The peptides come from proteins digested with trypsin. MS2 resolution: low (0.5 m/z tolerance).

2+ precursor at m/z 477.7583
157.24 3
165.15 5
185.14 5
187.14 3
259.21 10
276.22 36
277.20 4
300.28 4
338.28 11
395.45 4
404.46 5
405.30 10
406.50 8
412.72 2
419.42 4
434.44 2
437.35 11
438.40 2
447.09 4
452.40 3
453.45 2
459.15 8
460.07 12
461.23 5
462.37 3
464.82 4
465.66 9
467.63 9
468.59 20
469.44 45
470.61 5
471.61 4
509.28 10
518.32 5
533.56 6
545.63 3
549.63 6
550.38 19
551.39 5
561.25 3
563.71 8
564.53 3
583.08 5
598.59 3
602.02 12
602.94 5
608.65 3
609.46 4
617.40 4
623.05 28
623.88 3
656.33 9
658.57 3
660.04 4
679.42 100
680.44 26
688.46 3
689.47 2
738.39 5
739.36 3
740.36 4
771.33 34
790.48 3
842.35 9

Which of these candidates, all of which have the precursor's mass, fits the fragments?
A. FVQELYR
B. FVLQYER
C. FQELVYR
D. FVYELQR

C, sequence FQELVYR. Match counts for b and y ions: 3 for A, 2 for B, 9 for C and 2 for D.

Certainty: strong
Labelled peaks: 157.24 is y1-18 | 259.21 is b2-17 | 276.22 is b2 | 338.28 is y2 | 405.30 is b3 | 437.35 is y3 | 438.40 is y3 isotope | 468.59 is precursor-18^2+ | 518.32 is b4 | 550.38 is y4 | 551.39 is y4 isotope | 617.40 is b5 | 679.42 is y5 | 680.44 is y5 isotope | 790.48 is y6-17